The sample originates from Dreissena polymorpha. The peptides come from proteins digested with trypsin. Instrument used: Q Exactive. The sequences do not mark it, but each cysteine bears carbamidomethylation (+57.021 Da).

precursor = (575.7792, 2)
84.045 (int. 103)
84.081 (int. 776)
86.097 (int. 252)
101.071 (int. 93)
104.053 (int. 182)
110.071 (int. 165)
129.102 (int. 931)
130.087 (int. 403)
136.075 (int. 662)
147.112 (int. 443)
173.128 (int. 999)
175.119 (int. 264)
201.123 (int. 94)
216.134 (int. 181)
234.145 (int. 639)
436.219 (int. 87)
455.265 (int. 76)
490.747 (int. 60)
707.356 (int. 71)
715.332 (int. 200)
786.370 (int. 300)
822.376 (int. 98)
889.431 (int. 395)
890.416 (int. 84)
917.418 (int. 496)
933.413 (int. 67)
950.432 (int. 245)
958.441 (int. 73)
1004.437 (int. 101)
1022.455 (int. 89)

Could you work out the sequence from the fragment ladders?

Precursor m/z 575.7792, charge 2+, neutral mass 1149.544 Da.

y series from the C-terminal end, starting value H2O + H+ (19.018):
y1 147.112: +128.094 = K
y2 234.145: +87.033 = S
y4 436.219: +202.074 = a gap (could be A + M, or D + S, in either order)
y6 707.356: +271.137 = a gap (could be D + R, in either order)
y7 822.376: +115.020 = D
y8 950.432: +128.056 = Q
Gap between the last y ion and the whole peptide (MH+): 200.12 = a gap (could be L/I + S, or T + V, in either order)

The b series is read from the N-terminus and starts from a proton (1.007):
b2 201.123: +200.116 = a gap (could be L/I + S, or T + V, in either order)
b? 715.332: +514.209 = a gap, not read here
b? 786.370: +71.038 = A
b? 917.418: +131.048 = M
b? 1004.437: +87.019 = S
From the end of the b ladder to the whole peptide (MH+, less water): 128.10 = K

That gives {200.116}QD{271.137}AMSK; these steps do not settle the rest.

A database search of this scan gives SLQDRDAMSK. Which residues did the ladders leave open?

- SL: calculated 200.116, observed 200.116
- RD: calculated 271.128, observed 271.137
Calculated mass 1149.545 Da; observed 1149.544 Da.

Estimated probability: 99%
Peak labels: y1 147.112, y2 234.145, y4 436.219, y6 707.356, y7 822.376, y8 950.432, b2 201.123, b6 715.332, b7 786.370, b8 917.418, b9 1004.437, y1-H2O 129.102, y1-NH3 130.087, y2-H2O 216.134, y8-NH3 933.413, a2 173.128, imm Q-NH3 84.045, imm K-NH3 84.081, imm L/I 86.097, imm Q 101.071, imm M 104.053